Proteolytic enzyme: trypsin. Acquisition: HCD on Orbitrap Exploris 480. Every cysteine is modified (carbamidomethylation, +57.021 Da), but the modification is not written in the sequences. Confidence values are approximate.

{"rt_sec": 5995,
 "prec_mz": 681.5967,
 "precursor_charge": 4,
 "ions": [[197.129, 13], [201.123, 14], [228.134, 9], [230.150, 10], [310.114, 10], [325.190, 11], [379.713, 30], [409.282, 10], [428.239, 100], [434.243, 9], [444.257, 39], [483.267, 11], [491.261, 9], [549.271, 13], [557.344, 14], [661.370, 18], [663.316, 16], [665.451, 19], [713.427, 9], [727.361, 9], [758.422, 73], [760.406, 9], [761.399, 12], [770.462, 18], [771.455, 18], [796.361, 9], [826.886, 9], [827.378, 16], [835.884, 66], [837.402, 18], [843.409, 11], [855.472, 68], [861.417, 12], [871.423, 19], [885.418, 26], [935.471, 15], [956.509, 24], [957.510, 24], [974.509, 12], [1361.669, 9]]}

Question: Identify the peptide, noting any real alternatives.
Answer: KTFGN[+0.9840]GGPTIAMNAHGDVVPPGLGWTK [very likely, 95%]

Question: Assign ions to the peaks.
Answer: 197.129 internal VP; 228.134 internal GLG; 230.150 b2; 310.114 internal HGD; 325.190 internal PGLG; 379.713 y7++; 428.239 y8++; 434.243 b4; 491.261 y4; 549.271 b5; 661.370 y6; 663.316 b7; 758.422 y7; 826.886 b17-H2O++; 827.378 b17-NH3++; 835.884 b17++; 843.409 b9-H2O; 855.472 y8; 861.417 b9; 885.418 b18++; 974.509 b10; 1361.669 b14

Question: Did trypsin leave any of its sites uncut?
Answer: Missed cleavages: 1; C-terminal to K1.

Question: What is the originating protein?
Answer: Acetylornithine deacetylase/succinyl-diaminopimelate desuccinylase related protein (Rmet_3442, Q1LHR2), residues 87 to 113.